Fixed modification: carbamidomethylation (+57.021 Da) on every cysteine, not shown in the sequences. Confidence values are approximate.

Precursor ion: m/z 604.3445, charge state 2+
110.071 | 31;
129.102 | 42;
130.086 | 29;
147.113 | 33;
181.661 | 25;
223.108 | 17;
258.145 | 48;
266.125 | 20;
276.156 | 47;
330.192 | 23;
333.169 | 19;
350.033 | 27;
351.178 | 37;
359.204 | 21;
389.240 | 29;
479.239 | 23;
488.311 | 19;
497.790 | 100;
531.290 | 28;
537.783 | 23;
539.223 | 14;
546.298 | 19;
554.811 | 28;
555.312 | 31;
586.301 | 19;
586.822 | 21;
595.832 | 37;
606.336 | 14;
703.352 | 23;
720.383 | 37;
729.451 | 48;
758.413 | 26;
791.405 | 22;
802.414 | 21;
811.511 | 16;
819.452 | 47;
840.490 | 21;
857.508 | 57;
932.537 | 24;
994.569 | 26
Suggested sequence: VNHQLQVIEK
Assignment confidence: very high, 99%
Also possible: n/a
PTMs: none
Chemical formula: C53H90N16O16
Theoretical neutral mass: 1206.6721 Da
Precursor mass error: +2.0 ppm
Intensity explained: 78%
Bond coverage: 8 of 9
Source protein: Uncharacterized protein (Rv0108c, O53630)
Location: 44-53
Taxon: Mycobacterium tuberculosis
Measured neutral mass: 1206.674 Da
Peaks accounted for:
imm. H 110.071
y1-H2O 129.102
y1-NH3 130.086
y1 147.113
y2-H2O 258.145
int HQ 266.125
y2 276.156
b3-H2O 333.169
b3 351.178
y3 389.240
b4 479.239
y4 488.311
y8 2+ 497.790
b9 2+ 531.290
y9-NH3 2+ 546.298
y9 2+ 554.811
y9 2+ isotope 555.312
parent-NH3 2+ 595.832
b6-NH3 703.352
b6 720.383
y6 729.451
b7-NH3 802.414
b7 819.452
y7-NH3 840.490
y7 857.508
b8 932.537
y8 994.569

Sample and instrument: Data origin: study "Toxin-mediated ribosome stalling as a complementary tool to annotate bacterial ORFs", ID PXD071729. Taxon: Mycobacterium tuberculosis H37Rv. Peptides were generated by digestion with trypsin. Which instrument? Orbitrap Eclipse.